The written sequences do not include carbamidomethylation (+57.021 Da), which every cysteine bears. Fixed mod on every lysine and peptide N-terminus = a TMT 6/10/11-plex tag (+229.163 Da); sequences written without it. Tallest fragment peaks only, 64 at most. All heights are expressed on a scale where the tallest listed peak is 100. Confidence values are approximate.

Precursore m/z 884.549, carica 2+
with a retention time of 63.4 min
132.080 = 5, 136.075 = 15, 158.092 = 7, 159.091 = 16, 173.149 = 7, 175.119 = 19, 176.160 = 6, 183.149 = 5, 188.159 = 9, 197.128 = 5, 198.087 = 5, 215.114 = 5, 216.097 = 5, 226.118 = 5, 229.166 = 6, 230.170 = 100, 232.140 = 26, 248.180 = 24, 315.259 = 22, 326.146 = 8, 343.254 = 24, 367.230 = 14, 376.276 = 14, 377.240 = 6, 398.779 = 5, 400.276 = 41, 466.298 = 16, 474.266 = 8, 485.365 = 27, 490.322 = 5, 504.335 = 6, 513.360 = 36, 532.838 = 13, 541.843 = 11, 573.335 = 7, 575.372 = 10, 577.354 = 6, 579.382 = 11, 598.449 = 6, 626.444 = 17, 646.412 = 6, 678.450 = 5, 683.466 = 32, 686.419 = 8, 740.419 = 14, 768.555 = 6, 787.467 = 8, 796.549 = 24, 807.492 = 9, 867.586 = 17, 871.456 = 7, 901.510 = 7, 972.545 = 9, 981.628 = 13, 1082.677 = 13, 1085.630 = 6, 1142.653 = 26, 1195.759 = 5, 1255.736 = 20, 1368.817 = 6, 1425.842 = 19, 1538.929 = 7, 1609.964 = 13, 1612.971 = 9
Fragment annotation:
- y1 +R, 175.119
- y2 +G, 232.140
- y4 +IE, 474.266
- y5 +V, 573.335
- y6 +L, 686.419
- y7 +T, 787.467
- y8 +N, 901.510
- y9 +A, 972.545
- y10 +L, 1085.630
- y11 +G, 1142.653
- y12 +L, 1255.736
- y13 +L, 1368.817
- y14 +G, 1425.842
- b1 +L, 343.254
- b2 +G, 400.276
- b3 +L, 513.360
- b4 +L, 626.444
- b5 +G, 683.466
- b6 +L, 796.549
- b7 +A, 867.586
- b8 +N, 981.628
- b9 +T, 1082.677
- b10 +L, 1195.759
- y1-NH3, 158.092
- y2-NH3, 215.114
- a1, 315.259
- a3, 485.365
- a4, 598.449
- a6, 768.555
- int. NT-H2O, 198.087
- int. NT, 216.097
- cleaved tag, 230.170
Likeliest peptide: LGLLGLANTLVIEGR 0.99
Modified residues: only the fixed ones
Molecular formula: C77[13C]4H143N20[15N]O22
Matched intensity: 66%
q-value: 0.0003
Source protein: Peroxisomal multifunctional enzyme type 2 (Hsd17b4, P97852)
Location: 169-183
Protein's organism: Rattus norvegicus

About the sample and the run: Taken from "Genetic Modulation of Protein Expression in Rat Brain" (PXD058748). organism=Rattus norvegicus. Recorded for this sample: material: whole brain. Proteins were cut into peptides with trypsin. Acquisition: HCD on Orbitrap Fusion.